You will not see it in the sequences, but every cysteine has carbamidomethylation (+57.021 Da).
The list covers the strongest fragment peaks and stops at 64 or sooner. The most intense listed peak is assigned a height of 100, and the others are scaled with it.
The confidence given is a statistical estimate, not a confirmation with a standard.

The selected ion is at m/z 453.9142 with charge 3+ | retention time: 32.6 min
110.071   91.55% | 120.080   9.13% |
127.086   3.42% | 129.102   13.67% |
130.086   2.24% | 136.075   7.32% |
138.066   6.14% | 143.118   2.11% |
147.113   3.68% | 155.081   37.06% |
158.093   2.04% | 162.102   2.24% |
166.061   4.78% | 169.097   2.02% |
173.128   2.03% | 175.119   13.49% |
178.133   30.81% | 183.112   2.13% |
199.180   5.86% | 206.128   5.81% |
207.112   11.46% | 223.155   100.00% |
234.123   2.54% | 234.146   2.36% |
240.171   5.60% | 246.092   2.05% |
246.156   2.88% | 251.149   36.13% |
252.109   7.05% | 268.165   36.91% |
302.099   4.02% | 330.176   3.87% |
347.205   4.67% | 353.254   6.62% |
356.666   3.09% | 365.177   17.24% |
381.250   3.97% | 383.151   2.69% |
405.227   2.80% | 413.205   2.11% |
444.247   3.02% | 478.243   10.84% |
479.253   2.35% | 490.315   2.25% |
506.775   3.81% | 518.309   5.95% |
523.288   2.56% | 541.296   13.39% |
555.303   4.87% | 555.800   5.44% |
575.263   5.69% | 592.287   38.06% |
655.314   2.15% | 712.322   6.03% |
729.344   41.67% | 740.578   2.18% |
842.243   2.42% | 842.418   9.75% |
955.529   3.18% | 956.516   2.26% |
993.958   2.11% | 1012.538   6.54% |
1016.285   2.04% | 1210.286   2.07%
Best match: HIPGLIHNMTAR 99%
Mods: none
Mass error: -2.5 ppm
Fragment matches: {"immonium H": 110.071, "internal-PG-CO": 127.086, "internal-PG": 155.081, "y1-NH3": 158.093, "y1": 175.119, "a2": 223.155, "internal-NM": 246.092, "y2": 246.156, "b2": 251.149, "internal-HN": 252.109, "internal-IPG": 268.165, "y3-NH3": 330.176, "y3": 347.205, "y6-NH3++": 356.666, "y6++": 365.177, "internal-IPGL": 381.250, "internal-HNM": 383.151, "b4": 405.227, "y7-NH3++": 413.205, "y4": 478.243, "a5": 490.315, "y9++": 506.775, "b5": 518.309, "y10++": 555.303, "y10++ 13C": 555.800, "y5-NH3": 575.263, "y5": 592.287, "y6-NH3": 712.322, "y6": 729.344, "y7": 842.418, "y8": 955.529, "y9": 1012.538}

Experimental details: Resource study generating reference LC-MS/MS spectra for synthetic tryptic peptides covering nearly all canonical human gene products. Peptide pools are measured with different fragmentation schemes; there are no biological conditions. Fragmentation mode: HCD. No biological sample was used; the peptides were synthesised.